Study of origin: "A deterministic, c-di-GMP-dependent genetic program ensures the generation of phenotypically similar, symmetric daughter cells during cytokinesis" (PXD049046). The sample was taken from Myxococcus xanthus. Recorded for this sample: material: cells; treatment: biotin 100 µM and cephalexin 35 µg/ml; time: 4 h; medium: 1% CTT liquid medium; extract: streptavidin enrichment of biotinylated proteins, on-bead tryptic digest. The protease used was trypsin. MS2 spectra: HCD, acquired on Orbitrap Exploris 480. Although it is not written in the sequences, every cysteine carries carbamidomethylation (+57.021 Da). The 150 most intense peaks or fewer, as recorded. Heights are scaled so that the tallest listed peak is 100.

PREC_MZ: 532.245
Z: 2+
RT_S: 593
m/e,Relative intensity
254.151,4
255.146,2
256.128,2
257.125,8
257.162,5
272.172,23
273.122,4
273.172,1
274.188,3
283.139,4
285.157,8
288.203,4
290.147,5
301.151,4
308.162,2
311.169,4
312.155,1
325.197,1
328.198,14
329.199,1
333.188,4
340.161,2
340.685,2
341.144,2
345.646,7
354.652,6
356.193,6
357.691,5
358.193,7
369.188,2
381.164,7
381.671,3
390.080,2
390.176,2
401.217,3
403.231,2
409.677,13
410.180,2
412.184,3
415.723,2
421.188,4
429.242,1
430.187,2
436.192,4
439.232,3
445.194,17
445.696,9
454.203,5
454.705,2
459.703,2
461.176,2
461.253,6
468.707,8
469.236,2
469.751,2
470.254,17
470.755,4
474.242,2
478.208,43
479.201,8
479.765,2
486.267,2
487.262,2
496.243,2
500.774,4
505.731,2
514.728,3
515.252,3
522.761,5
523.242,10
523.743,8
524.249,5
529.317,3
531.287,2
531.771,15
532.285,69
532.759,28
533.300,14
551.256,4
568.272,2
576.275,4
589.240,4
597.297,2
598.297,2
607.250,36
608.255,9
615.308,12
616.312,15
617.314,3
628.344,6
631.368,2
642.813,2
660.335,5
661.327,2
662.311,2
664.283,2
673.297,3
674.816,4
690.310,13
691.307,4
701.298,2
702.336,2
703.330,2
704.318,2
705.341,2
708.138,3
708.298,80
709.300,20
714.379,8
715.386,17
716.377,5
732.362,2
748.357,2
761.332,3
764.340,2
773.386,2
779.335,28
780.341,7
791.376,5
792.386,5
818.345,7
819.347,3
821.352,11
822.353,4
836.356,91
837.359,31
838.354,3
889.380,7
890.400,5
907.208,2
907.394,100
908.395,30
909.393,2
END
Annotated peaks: 290.147 (y2 +DR), 421.188 (y3 +M), 478.208 (y4 +G), 607.250 (y5 +E), 708.298 (y6 +T), 354.652 (y6 2+), 779.335 (y7 +A), 390.176 (y7 2+), 836.356 (y8 +G), 907.394 (y9 +A), 454.203 (y9 2+), 285.157 (b4), 356.193 (b5 +A), 889.380 (b10), 273.122 (y2-NH3), 461.176 (y4-NH3), 589.240 (y5-H2O), 345.646 (y6-H2O 2+), 761.332 (y7-H2O), 381.164 (y7-H2O 2+), 818.345 (y8-H2O), 409.677 (y8-H2O 2+), 445.194 (y9-H2O 2+), 439.232 (b6-H2O), 568.272 (b7-H2O), 257.162 (a4), 328.198 (a5), 523.242 (parent-H2O 2+), 301.151 (int. AGAT), 329.199 (a5 13C), 410.180 (y8-H2O 2+ 13C), 445.696 (y9-H2O 2+ 13C), 454.705 (y9 2+ 13C), 523.743 (parent-H2O 2+ 13C), 524.249 (parent-H2O 2+ 13C2), 608.255 (y5 13C), 709.300 (y6 13C), 780.341 (y7 13C), 819.347 (y8-H2O 13C), 837.359 (y8 13C), 908.395 (y9 13C), 909.393 (y9 13C2)
Match: GVAGATEGMDR
P(correct): 99%
Formula: C41H70N14O17S
Explained intensity: 57%
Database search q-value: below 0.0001
Protein: Uridylate kinase (pyrH, Q1D1I1)
Residues: 65-75
Neutral mass: 1062.475 Da
Order not shown by the fragments: G1-V2